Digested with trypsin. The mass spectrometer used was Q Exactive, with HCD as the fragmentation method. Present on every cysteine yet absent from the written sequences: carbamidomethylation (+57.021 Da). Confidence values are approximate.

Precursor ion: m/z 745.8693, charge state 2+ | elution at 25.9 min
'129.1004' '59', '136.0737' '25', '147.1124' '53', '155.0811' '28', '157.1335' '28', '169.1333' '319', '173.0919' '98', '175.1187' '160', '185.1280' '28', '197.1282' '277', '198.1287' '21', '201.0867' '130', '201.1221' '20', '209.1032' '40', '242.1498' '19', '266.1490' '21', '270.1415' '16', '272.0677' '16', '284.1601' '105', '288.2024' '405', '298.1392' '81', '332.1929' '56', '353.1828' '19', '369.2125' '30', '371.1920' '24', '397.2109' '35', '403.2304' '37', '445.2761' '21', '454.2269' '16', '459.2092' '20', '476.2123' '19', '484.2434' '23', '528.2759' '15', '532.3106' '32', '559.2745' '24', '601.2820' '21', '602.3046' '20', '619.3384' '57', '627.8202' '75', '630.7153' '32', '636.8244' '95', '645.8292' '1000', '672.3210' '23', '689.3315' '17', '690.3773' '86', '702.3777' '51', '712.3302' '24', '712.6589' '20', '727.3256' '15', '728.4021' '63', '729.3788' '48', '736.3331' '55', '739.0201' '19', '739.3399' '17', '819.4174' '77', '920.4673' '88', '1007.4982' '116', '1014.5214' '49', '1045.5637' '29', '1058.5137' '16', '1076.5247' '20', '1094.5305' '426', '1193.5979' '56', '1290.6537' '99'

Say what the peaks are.
129.1004 = y1-H2O | 147.1124 = y1 | 169.1333 = internal-PV-CO | 173.0919 = a2 | 197.1282 = internal-PV | 201.0867 = b2 | 201.1221 = internal-SL | 266.1490 = internal-PVS-H2O | 270.1415 = a3 | 284.1601 = internal-PVS | 298.1392 = b3 | 332.1929 = y3 | 369.2125 = a4 | 371.1920 = internal-PVSS | 397.2109 = b4 | 445.2761 = y4 | 484.2434 = b5 | 532.3106 = y5 | 601.2820 = internal-PVSSTE | 619.3384 = y6 | 636.8244 = y13-H2O^2 | 645.8292 = y13^2 | 672.3210 = b7 | 690.3773 = y7 | 819.4174 = y8 | 920.4673 = y9 | 1007.4982 = y10 | 1076.5247 = y11-H2O | 1094.5305 = y11 | 1193.5979 = y12 | 1290.6537 = y13

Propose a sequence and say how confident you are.
AEPVSSTEASSLGQK - 99%